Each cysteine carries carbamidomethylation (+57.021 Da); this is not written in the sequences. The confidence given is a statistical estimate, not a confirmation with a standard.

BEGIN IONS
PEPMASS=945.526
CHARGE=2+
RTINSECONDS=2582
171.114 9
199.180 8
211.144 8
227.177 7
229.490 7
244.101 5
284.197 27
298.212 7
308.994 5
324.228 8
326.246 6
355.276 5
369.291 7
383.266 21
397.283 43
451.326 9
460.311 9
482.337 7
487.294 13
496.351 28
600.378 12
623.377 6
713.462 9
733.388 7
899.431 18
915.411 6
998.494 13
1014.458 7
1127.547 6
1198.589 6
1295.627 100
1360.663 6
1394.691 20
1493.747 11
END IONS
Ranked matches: {"VALLVVPAEVGGFEGAFSK": "confident, 99%"}
Calculated monoisotopic mass: 1889.0299 Da; Share of listed intensity explained: 66%; Observed mass: 1889.037 Da; Order not fixed by the main ion series: V1-A2, G11-K19
Identified fragments: {"171.114": "b2", "199.180": "internal-LL-28", "227.177": "internal-LL", "284.197": "b3", "298.212": "internal-ALL", "326.246": "internal-LLV", "397.283": "b4", "496.351": "b5", "899.431": "y9", "998.494": "y10", "1127.547": "y11", "1198.589": "y12", "1295.627": "y13", "1394.691": "y14", "1493.747": "y15"}

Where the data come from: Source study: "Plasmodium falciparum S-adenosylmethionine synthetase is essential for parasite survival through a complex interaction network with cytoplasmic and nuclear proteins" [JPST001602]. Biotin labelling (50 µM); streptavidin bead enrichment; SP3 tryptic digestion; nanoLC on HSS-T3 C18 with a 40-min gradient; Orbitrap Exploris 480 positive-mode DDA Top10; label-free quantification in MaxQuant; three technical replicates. Proteins were proteolysed with trypsin. Fragmentation | HCD.